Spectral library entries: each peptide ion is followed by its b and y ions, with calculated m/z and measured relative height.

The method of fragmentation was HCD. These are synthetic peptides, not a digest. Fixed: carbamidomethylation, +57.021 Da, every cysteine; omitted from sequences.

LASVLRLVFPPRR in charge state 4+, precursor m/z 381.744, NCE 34
(175.119 24) <y1>
(185.128 6) <b2>
(214.640 2) <y3^2>
(263.166 20) <y4^2>
(331.220 1) <y2>
(336.701 6) <y5^2>
(347.554 1) <y8^3>
(371.229 1) <b4>
(385.249 3) <y9^3>
(386.235 3) <y6^2>
(418.272 7) <y10^3>
(428.273 15) <y3>
(442.777 7) <y7^2>
(447.282 73) <y11^3>
(450.619 1) <b12^3>
(470.961 100) <y12^3>
(484.313 1) <b5>
(500.321 1) <b9^2>
(520.827 1) <y8^2>
(525.326 20) <y4>
(577.369 5) <y9^2>
(597.374 2) <b11^2>
(626.904 3) <y10^2>
(640.414 10) <b6>
(670.420 5) <y11^2>
(672.394 4) <y5>
(675.424 1) <b12^2>
(771.462 1) <y6>
(884.547 1) <y7>

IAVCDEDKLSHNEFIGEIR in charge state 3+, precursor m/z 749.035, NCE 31
(175.119 74) <y1>
(185.128 100) <b2>
(284.197 25) <b3>
(288.203 20) <y2>
(294.179 9) <y5^2>
(474.267 38) <y4>
(557.786 15) <y9^2>
(587.351 24) <y5>
(601.302 16) <y10^2>
(691.822 7) <b12^2>
(721.891 30) <y12^2>
(734.420 31) <y6>
(779.405 20) <y13^2>
(843.926 15) <y14^2>
(863.462 16) <y7>
(901.439 48) <y15^2>
(977.505 38) <y8>
(981.455 87) <y16^2>
(1030.989 46) <y17^2>
(1066.507 36) <y18^2>
(1201.596 34) <y10>
(1314.680 17) <y11>

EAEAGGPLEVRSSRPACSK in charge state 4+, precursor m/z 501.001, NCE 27
(147.113 1) <y1>
(201.087 8) <b2>
(330.130 2) <b3>
(383.205 2) <y10^3>
(394.175 1) <y3>
(426.219 1) <y11^3>
(446.719 1) <y8^2>
(463.914 1) <y12^3>
(496.265 19) <y13^3>
(515.272 25) <y14^3>
(534.279 100) <y15^3>
(557.958 52) <y16^3>
(562.265 1) <y5>
(574.304 1) <y10^2>
(589.953 1) <b17^3>
(600.972 8) <y17^3>
(624.651 1) <y18^3>
(638.825 1) <y11^2>
(695.367 1) <y12^2>
(743.893 2) <y13^2>
(772.404 2) <y14^2>
(800.915 4) <y15^2>
(836.433 1) <y16^2>

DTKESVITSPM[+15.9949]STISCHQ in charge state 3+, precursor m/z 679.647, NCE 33
(147.076 79) <y1>
(173.092 2) <b3^2>
(217.082 15) <b2>
(284.135 52) <y2>
(322.645 1) <y5^2>
(345.177 10) <b3>
(373.169 2) <y6^2>
(387.206 3) <b7^2>
(437.729 4) <b8^2>
(444.166 16) <y3>
(474.219 14) <b4>
(490.202 4) <y8^2>
(531.198 55) <y4>
(538.729 100) <y9^2>
(561.251 13) <b5>
(582.245 9) <y10^2>
(644.282 25) <y5>
(660.320 40) <b6>
(773.404 14) <b7>
(832.362 34) <y7>
(874.452 5) <b8>
(961.484 8) <b9>
(979.397 9) <y8>
(1076.450 12) <y9>
(1163.482 2) <y10>

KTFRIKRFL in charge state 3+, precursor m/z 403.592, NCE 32
(132.102 1) <y1>
(279.170 2) <y2>
(338.729 1) <y5^2>
(387.753 1) <b6^2>
(416.779 1) <y6^2>
(435.271 2) <y3>
(490.314 17) <y7^2>
(533.319 2) <b4>
(540.837 100) <y8^2>
(563.366 4) <y4>
(646.404 2) <b5>
(676.450 5) <y5>